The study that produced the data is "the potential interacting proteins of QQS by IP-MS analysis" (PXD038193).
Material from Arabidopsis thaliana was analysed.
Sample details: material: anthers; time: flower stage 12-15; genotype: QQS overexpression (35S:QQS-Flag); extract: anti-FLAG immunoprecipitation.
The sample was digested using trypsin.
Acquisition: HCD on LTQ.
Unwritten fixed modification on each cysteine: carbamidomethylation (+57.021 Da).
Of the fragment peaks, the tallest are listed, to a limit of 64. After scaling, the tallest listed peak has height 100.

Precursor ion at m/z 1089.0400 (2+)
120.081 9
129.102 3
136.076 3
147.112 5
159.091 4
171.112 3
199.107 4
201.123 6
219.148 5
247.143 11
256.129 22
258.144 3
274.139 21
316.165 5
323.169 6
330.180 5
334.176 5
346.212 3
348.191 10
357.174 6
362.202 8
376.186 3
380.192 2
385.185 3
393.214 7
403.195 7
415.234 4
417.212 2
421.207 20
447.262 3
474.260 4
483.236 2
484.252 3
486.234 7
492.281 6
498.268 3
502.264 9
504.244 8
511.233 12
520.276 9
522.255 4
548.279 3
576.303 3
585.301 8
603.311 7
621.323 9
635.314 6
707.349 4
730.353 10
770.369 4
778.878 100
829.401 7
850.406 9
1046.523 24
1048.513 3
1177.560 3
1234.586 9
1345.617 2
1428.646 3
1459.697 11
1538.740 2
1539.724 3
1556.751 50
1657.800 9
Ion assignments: 147.112 [y1 +K]; 362.202 [y3 +SQ]; 548.279 [y4 +W]; 635.314 [y5 +S]; 850.406 [y7 +SQ]; 1046.523 [y9 +PV]; 1177.560 [y10 +M]; 1234.586 [y11 +G]; 1459.697 [y13 +PQ]; 730.353 [y13^2]; 1556.751 [y14 +P]; 778.878 [y14^2]; 1657.800 [y15 +T]; 829.401 [y15^2]; 274.139 [b3 +SSV]; 421.207 [b4 +F]; 520.276 [b5 +V]; 621.323 [b6 +T]; 129.102 [y1-H2O]; 258.144 [y2-NH3]; 1345.617 [y12-NH3]; 1538.740 [y14-H2O]; 1539.724 [y14-NH3]; 770.369 [y14-NH3^2]; 256.129 [b3-H2O]; 403.195 [b4-H2O]; 502.264 [b5-H2O]; 603.311 [b6-H2O]; 393.214 [a4]; 492.281 [a5]; 171.112 [internal-TP-CO]; 199.107 [internal-TP]; 201.123 [internal-VT]; 219.148 [internal-VF-CO]; 247.143 [internal-VF]; 316.165 [internal-SVF-H2O]; 323.169 [internal-PPQ]; 330.180 [internal-FVT-H2O]; 334.176 [internal-SVF]; 346.212 [internal-VFV]; 348.191 [internal-FVT]; 380.192 [internal-PPQG]; 447.262 [internal-VFVT]; 511.233 [internal-PPQGM]; 120.081 [imm. F]; 159.091 [imm. W]
Call: SSVFVTPPQGMPVSQSWSQK [confident]
PTMs: none; Molecular formula: C97H149N25O30S; Precursor error: +1.4 ppm; Explained intensity: 87%; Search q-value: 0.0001; Order not shown by the fragments: S1-V3, P8-Q9, P12-V13, S14-Q15, S18-Q19